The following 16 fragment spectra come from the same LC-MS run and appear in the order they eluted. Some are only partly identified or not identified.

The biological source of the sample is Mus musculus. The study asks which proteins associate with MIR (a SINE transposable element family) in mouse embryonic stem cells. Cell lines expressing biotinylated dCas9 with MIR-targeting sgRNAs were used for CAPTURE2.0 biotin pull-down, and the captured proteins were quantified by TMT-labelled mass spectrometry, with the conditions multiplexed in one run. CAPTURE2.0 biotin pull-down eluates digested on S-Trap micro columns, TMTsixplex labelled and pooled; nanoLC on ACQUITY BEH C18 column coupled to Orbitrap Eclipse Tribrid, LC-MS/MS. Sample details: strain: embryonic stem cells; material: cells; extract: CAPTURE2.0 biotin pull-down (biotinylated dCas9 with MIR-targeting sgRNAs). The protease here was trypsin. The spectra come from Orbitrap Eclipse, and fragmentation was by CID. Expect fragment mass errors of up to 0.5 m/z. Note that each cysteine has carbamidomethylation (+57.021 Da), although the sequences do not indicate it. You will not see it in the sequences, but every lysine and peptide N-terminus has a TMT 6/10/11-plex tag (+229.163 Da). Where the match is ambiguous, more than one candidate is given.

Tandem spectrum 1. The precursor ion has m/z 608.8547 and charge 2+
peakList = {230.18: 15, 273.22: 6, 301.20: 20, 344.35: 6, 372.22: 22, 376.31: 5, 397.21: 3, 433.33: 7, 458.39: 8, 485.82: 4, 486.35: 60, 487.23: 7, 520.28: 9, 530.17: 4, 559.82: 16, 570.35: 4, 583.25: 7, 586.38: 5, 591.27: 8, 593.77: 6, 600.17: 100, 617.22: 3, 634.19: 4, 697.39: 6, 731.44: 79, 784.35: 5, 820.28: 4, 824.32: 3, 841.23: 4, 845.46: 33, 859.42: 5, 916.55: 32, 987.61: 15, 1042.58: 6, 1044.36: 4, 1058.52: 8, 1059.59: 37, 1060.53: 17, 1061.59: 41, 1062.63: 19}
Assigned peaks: {"y(1)": 376.31, "y(2)": 433.33, "y(3)": 520.28, "y(5)": 731.44, "y(6)": 845.46, "y(7)": 916.55, "b(1)": 301.20, "b(2)": 372.22, "b(3)": 486.35, "b(4)": 583.25, "b(5)": 697.39, "b(6)": 784.35, "b(7)-NH3": 824.32, "a(1)": 273.22, "a(2)": 344.35, "a(3)": 458.39, "p-H2O++": 600.17, "b(3) M+1": 487.23}
Sequences that fit:
- AANPNSGK (almost certain, 99%)
Intensity explained: 64%

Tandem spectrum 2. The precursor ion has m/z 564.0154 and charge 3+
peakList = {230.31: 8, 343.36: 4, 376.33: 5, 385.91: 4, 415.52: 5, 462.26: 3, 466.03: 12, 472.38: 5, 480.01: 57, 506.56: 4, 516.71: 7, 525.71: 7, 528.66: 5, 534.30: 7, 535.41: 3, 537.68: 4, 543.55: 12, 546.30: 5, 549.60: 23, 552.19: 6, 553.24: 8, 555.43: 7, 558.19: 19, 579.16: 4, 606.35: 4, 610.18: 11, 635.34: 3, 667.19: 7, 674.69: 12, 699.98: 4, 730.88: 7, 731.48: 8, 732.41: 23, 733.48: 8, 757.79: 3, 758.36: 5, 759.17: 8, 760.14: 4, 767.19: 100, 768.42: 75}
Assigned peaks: {"y(1)": 376.33, "y(3)": 534.30, "y(4)": 635.34, "y(5)": 732.41, "y(7)++": 610.18, "y(8)++": 674.69, "b(1)": 343.36, "b(2)": 472.38, "b(4)++": 480.01, "p-H2O+++": 558.19, "y(3) M+1": 535.41, "y(5) M+1": 733.48}
Sequences that fit:
- LEKEPTGTK (almost certain, 99%)
Intensity explained: 31%
Protein match: PC4 and SFRS1-interacting protein (Psip1, Q99JF8)

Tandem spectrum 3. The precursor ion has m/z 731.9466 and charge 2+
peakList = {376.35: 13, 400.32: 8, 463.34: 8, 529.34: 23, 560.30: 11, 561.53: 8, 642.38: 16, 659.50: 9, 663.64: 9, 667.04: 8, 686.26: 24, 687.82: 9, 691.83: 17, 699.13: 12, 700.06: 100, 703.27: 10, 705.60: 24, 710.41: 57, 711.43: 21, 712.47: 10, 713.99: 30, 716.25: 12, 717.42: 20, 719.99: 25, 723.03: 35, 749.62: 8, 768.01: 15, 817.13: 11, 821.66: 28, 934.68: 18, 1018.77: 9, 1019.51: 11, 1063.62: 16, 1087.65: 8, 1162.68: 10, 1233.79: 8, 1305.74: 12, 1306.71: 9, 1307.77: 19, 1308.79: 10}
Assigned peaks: {"y(1)": 376.35, "y(2)": 463.34, "y(6)": 821.66, "y(7)": 934.68, "y(8)": 1063.62, "y(9)": 1162.68, "b(2)": 400.32, "b(3)": 529.34, "b(4)": 642.38, "b(9)": 1087.65, "p-H2O++": 723.03}
Sequences that fit:
- AVEIGTSLSK (almost certain, 99%)
Intensity explained: 26%
Protein match: Fanconi anemia group I protein homolog (Fanci, Q8K368)

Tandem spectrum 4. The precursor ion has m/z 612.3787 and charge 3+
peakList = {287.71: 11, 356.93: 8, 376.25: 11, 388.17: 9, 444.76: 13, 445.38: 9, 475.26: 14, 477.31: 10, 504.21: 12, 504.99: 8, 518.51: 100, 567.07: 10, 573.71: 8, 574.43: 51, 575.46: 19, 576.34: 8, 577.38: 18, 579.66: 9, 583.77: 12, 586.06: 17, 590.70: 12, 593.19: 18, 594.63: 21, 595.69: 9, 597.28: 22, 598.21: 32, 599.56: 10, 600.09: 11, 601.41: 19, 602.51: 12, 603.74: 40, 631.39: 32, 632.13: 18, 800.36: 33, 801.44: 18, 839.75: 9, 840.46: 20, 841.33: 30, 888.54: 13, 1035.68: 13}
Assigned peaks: {"y(1)": 376.25, "y(2)": 477.31, "y(3)": 574.43, "y(3)++": 287.71, "y(5)": 800.36, "b(3)++": 388.17, "b(4)": 888.54, "b(4)++": 444.76, "b(5)": 1035.68, "b(5)++": 518.51, "b(6)++": 567.07, "b(7)++": 631.39, "y(3) M+1": 575.46, "y(5) M+1": 801.44}
Sequences that fit:
- KSTLFPEPTK (almost certain, 99%)
Intensity explained: 46%
Protein match: Chromosome alignment-maintaining phosphoprotein 1 (Champ1, Q8K327)

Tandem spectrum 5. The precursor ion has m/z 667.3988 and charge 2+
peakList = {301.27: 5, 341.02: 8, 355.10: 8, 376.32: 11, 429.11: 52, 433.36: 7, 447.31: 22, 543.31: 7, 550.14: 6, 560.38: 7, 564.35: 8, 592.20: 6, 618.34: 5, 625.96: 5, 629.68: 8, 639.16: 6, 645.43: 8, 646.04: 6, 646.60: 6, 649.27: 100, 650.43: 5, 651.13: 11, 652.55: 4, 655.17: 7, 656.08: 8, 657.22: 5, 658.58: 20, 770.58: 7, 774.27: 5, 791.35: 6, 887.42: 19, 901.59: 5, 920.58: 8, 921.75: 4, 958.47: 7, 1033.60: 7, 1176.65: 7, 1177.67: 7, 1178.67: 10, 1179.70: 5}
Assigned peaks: {"y(1)": 376.32, "y(2)": 433.36, "y(3)": 564.35, "y(5)": 791.35, "y(6)": 920.58, "y(7)": 1033.60, "b(1)": 301.27, "b(3)": 543.31, "b(5)": 770.58, "b(6)": 901.59, "b(7)": 958.47, "p-H2O++": 658.58, "y(6) M+1": 921.75}
Sequences that fit:
- AIENLMGK (almost certain, 99%)
Intensity explained: 23%
Protein match: Remodeling and spacing factor 1 (Rsf1, E9PWW9)

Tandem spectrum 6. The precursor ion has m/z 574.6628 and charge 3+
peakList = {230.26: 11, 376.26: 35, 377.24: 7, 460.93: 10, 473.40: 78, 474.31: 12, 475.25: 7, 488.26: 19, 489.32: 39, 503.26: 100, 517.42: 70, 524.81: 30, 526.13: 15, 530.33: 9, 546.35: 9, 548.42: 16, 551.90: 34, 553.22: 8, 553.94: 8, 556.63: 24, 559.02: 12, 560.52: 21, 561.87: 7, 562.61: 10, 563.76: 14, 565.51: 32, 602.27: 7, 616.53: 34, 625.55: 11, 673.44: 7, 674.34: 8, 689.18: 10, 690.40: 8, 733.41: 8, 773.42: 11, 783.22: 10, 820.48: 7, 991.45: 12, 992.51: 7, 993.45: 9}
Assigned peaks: {"y(1)": 376.26, "y(2)": 473.40, "y(3)": 602.27, "y(4)": 689.18, "b(6)++": 460.93, "b(7)++": 517.42, "b(9)++": 625.55, "b(10)++": 674.34, "b(8)-H2O++": 551.90, "b(9)-H2O++": 616.53, "y(1) M+1": 377.24, "y(2) M+1": 474.31}
Sequences that fit:
- TM(+15.99)LLTDISEPK (highly likely, 90%)
Intensity explained: 40%
Protein match: Protein ELYS (Ahctf1, Q8CJF7)

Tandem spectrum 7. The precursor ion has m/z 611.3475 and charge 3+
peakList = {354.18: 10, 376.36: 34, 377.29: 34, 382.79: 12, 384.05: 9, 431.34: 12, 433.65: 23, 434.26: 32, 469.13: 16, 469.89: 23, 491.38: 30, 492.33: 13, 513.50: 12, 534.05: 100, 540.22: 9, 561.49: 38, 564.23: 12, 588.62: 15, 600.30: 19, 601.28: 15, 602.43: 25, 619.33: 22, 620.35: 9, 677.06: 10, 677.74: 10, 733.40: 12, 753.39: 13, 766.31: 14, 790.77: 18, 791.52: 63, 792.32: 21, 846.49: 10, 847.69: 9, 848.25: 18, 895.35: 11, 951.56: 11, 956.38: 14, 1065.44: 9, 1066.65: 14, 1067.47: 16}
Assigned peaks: {"y(1)": 376.36, "y(2)": 491.38, "y(3)": 619.33, "y(5)": 895.35, "y(7)++": 540.22, "b(5)": 753.39, "b(6)++": 434.26, "b(8)": 1066.65, "b(8)++": 534.05, "y(3)-NH3": 602.43, "y(4) or y(11)++": 766.31, "y(2) M+1": 492.33, "y(3) M+1": 620.35}
Sequences that fit:
- ANPQLLAEFQDK (almost certain, 99%)
Intensity explained: 41%
Protein match: Sal-like protein 4 (Sall4, Q8BX22)

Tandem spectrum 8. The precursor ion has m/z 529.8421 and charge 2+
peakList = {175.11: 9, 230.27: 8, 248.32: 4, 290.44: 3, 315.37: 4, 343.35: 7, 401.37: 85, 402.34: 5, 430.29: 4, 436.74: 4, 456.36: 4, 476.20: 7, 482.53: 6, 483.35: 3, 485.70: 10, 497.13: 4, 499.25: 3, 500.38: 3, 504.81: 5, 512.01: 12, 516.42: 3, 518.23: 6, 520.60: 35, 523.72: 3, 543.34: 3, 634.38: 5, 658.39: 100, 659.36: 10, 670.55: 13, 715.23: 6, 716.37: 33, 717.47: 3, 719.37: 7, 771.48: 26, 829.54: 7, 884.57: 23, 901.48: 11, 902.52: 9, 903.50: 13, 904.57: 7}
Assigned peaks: {"y(1)": 175.11, "y(3)": 401.37, "y(4)": 516.42, "y(6)": 716.37, "b(1)": 343.35, "b(2)": 430.29, "b(3)": 543.34, "b(4)": 658.39, "b(5)": 771.48, "b(6)": 884.57, "y(4)-NH3": 499.25, "p-H2O++": 520.60, "b(4) M+1": 659.36, "y(6) M+1": 717.47}
Sequences that fit:
- ISLDLLR (almost certain, 98%)
Intensity explained: 67%

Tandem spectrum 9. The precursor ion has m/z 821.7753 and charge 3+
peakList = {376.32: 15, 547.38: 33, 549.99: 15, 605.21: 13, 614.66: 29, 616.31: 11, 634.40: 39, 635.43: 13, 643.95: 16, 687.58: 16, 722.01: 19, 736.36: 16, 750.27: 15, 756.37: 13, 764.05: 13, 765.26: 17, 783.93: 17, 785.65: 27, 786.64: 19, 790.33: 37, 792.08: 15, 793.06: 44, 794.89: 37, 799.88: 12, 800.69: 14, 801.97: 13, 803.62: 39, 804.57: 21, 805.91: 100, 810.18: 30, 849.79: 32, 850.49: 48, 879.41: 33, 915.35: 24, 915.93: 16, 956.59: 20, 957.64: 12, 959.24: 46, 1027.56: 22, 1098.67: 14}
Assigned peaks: {"y(1)": 376.32, "y(3)": 547.38, "y(4)": 634.40, "y(5)": 765.26, "y(7)": 879.41, "b(5)": 756.37, "b(7)": 956.59, "b(8)": 1027.56, "b(9)": 1098.67, "b(9)++": 549.99, "b(10)++": 614.66, "b(12)++": 736.36, "b(13)++": 793.06, "b(15)++": 849.79, "b(16)++": 915.35, "b(17)++": 959.24, "y(4)-H2O": 616.31, "y(14)-H2O++": 801.97, "b(13)-H2O++": 783.93, "y(4) M+1": 635.43, "b(7) M+1": 957.64}
Sequences that fit:
- IVNVTSLAAEEDLGGMSGNK (highly likely, 90%)
Intensity explained: 49%
Protein match: MAX gene-associated protein (Mga, A2AWL7)

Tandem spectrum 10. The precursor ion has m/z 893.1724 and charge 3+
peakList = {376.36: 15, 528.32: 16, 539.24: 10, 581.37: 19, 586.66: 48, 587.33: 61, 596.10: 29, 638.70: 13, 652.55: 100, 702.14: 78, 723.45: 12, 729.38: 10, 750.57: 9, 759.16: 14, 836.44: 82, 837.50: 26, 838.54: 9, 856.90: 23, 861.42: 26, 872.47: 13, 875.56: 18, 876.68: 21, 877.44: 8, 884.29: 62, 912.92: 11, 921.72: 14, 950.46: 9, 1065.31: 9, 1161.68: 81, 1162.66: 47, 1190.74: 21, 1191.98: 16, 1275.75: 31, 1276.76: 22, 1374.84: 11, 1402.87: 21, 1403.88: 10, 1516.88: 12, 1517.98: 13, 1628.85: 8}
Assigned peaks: {"y(1)": 376.36, "y(2)": 539.24, "y(5)": 836.44, "y(8)": 1161.68, "y(8)++": 581.37, "y(9)": 1275.75, "y(9)++": 638.70, "y(10)": 1374.84, "b(5)": 729.38, "b(10)": 1190.74, "b(10)++": 596.10, "b(11)++": 652.55, "b(12)": 1402.87, "b(12)++": 702.14, "b(13)": 1516.88, "b(13)++": 759.16, "b(16)++": 921.72, "a(7)": 875.56, "b(10)-H2O++ or b(10)-NH3++": 587.33, "y(5) M+1": 837.50, "y(8) M+1": 1162.66, "y(9) M+1": 1276.76, "b(12) M+1": 1403.88, "b(13) M+1": 1517.98}
Sequences that fit:
- SLSVLSSSTVIVNPDIPEAYK (highly likely, 90%)
Intensity explained: 72%
Protein match: Replication protein A 70 kDa DNA-binding subunit (Rpa1, Q8VEE4)

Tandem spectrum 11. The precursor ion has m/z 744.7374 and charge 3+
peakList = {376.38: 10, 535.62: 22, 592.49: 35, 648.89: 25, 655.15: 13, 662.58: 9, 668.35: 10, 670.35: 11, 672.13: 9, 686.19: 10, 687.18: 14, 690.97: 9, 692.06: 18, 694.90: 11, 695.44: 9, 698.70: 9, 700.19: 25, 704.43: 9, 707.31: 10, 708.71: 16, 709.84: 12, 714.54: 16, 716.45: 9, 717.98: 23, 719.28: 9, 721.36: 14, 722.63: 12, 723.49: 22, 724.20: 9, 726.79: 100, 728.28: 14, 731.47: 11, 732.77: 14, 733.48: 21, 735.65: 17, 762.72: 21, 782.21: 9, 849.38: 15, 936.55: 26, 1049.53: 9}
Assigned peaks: {"y(4)": 535.62, "y(6)": 762.72, "y(8)": 936.55, "y(9)": 1049.53, "y(12)++": 694.90, "b(8)++": 592.49}
Sequences that fit:
- RIDMVPELLSSNLCSLR (highly likely, 90%)
Intensity explained: 19%
Protein match: Exosome complex exonuclease RRP44 (Dis3, Q9CSH3)

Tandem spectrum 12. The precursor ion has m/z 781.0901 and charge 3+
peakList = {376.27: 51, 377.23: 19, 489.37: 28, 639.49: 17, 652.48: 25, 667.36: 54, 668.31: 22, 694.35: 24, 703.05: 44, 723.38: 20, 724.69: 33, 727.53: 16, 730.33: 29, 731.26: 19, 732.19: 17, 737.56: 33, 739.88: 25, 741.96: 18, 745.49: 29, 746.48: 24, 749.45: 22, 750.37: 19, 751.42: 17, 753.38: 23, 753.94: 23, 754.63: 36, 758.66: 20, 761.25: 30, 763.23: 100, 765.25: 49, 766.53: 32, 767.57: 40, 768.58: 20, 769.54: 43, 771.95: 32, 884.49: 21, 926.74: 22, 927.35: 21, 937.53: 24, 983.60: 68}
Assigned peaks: {"y(1)": 376.27, "y(2)": 489.37, "y(3)": 652.48, "y(4)": 767.57, "y(6)": 937.53, "b(6)": 884.49, "b(10)++": 667.36, "b(11)++": 703.05, "b(16)++": 983.60, "y(4)-H2O": 749.45, "b(5)-H2O": 753.38, "y(4) M+1": 768.58}
Sequences that fit:
- QVQDAIGFNMAGLDYLK (highly likely, 90%)
Intensity explained: 35%
Protein match: WD repeat-containing protein 3 (Wdr3, Q8BHB4)

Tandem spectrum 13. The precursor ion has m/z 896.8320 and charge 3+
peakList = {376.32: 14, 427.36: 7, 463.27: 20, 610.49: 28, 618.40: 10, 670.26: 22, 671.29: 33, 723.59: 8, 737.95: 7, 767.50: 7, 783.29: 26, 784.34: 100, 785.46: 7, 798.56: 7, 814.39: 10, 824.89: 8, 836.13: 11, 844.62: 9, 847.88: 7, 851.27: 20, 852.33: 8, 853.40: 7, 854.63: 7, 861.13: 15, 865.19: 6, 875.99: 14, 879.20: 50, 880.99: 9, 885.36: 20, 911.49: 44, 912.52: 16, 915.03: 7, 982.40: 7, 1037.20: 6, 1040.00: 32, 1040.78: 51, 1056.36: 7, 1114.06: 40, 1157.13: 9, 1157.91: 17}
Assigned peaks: {"y(1)": 376.32, "y(2)": 463.27, "y(3)": 610.49, "y(4)": 723.59, "b(4)": 618.40, "b(7)": 911.49, "b(19)++": 1040.00, "b(20)++": 1114.06, "b(21)++": 1157.13, "b(7) M+1": 912.52}
Sequences that fit:
- LMGSPPVPGPSAALTTMQLFSK (highly likely, 90%)
Intensity explained: 30%
Protein match: F-box only protein 28 (Fbxo28, Q8BIG4)

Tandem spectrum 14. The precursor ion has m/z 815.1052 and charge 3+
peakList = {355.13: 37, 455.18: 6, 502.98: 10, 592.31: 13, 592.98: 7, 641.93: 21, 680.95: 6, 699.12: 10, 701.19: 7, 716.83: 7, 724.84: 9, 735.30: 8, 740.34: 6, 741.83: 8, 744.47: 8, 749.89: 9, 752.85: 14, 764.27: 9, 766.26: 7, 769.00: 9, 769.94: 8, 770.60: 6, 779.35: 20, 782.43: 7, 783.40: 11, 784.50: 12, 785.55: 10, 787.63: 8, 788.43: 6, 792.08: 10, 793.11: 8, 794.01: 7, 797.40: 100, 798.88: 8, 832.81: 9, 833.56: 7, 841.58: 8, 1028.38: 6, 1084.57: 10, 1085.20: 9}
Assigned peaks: {"b(5)": 770.60, "b(10)++": 641.93, "b(13)++": 784.50, "b(17)++": 1028.38, "b(18)++ or a(8)": 1084.57}
Sequences that fit:
- SPNLETLQAVLDGIDMQLTR (about even, 60%)

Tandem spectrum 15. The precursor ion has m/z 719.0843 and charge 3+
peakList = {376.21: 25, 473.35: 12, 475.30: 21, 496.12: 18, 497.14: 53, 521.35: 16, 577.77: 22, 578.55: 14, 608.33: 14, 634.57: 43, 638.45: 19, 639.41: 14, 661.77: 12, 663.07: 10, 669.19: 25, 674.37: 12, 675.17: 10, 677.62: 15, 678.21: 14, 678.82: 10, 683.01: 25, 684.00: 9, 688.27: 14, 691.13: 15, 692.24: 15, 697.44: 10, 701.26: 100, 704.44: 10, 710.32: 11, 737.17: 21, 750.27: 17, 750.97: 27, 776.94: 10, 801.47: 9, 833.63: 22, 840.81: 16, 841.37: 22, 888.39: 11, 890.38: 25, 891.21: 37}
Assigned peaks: {"y(1)": 376.21, "y(2)": 475.30, "y(3)": 638.45, "y(4)": 801.47, "y(5)": 888.39, "b(8)++": 521.35, "b(9)++": 577.77, "b(10)++": 634.57, "b(11)++": 678.21, "b(14)++ or y(14)-H2O++": 890.38}
Sequences that fit:
- QILEDAAALISYYVK (highly likely, 90%)
Intensity explained: 26%
Protein match: Paired amphipathic helix protein Sin3b (Sin3b, Q62141)

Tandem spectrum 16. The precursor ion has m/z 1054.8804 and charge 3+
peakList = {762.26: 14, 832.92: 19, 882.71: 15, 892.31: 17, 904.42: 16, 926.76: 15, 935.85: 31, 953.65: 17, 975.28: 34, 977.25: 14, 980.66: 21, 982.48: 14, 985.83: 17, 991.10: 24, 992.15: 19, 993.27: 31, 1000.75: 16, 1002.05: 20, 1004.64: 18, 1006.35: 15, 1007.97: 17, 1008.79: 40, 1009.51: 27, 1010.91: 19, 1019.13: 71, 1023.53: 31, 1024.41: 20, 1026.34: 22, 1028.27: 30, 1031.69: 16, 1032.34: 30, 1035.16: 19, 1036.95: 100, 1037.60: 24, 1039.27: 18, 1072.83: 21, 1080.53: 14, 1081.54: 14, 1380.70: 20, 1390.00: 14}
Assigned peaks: {"y(7)": 1023.53, "y(8)": 1080.53, "y(11)": 1380.70, "b(12)++": 762.26, "b(14)++": 892.31}
Sequences that fit:
- NAADLYFSLLQGFINSVGDSTQESK (about even, 60%)